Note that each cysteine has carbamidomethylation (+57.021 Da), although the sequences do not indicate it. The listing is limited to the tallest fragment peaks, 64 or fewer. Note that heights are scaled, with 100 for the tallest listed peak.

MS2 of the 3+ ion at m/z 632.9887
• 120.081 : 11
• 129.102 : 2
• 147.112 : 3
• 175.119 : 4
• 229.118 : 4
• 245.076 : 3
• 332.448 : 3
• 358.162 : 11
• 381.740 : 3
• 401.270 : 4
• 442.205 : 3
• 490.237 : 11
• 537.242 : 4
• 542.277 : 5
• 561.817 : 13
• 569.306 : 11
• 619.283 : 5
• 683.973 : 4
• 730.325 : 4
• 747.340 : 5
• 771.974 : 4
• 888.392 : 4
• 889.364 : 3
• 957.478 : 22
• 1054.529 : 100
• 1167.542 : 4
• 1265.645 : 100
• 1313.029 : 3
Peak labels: y(1) = 175.12, y(5) = 490.24, y(6) = 619.28, y(7) = 747.34, y(9) = 957.48, y(10) = 1054.53, b(2) = 229.12, b(3) = 358.16, b(5) = 542.28, y(7)-NH3 = 730.33, y(11)-H2O = 1167.54, DE internal = 245.08
Top candidate: LDEIALGMPPLQEGNSGR, 0.99
Modifications: none
Formula: C80H133N23O28S
Monoisotopic mass: 1895.9411 Da
Intensity explained: 51%
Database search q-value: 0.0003

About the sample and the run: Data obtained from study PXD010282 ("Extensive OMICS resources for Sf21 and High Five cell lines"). The study covers Spodoptera frugiperda and Trichoplusia ni. Enzyme used for proteolysis: trypsin. Fragment m/z values are singly charged equivalents where a charge could be assigned, and as recorded otherwise.